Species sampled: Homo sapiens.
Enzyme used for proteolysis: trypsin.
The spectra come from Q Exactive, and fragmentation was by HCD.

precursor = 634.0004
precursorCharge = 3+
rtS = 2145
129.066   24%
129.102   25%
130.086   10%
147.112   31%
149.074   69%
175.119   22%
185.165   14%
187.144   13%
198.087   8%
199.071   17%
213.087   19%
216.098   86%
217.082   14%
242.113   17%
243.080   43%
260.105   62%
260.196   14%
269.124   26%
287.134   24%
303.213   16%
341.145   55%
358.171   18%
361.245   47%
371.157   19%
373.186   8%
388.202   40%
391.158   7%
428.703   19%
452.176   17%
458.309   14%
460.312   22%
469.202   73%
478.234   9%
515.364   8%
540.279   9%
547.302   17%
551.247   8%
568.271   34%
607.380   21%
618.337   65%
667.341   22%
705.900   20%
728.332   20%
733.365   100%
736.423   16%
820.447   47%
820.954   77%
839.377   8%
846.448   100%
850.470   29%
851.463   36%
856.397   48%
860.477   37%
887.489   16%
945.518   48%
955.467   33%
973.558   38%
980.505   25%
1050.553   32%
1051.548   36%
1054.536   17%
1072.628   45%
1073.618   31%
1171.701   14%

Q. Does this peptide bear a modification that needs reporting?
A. Yes. Reportable: deamidation on N11 and carbamidomethylation on C12.

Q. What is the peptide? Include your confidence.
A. {"KMQPDQQVVIN(deam)C(cam)AIVR": "90%"}

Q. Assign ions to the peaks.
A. 175.119 -> y1 +R, 458.309 -> y4 +AIV, 618.337 -> y5 +C(cam), 733.365 -> y6 +N(deam), 846.448 -> y7 +I, 945.518 -> y8 +V, 388.202 -> b3 +KMQ, 728.332 -> b6 +PDQ, 856.397 -> b7 +Q, 428.703 -> b7++, 955.467 -> b8 +V, 478.234 -> b8++, 1054.536 -> b9 +V, 839.377 -> b7-NH3, 341.145 -> int(QPD), 469.202 -> int(QPDQ), 568.271 -> int(PDQQV), 667.341 -> int(PDQQVV)

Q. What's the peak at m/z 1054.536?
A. The ion at m/z 1054.536 is b9, corresponding to the first 9 residues (KMQPDQQVV), charge 1+.

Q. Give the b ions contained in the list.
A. b3, b6, b7, b8 and b9.

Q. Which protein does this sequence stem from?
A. Vasodilator-stimulated phosphoprotein (VASP, P50552), residues 53 to 68.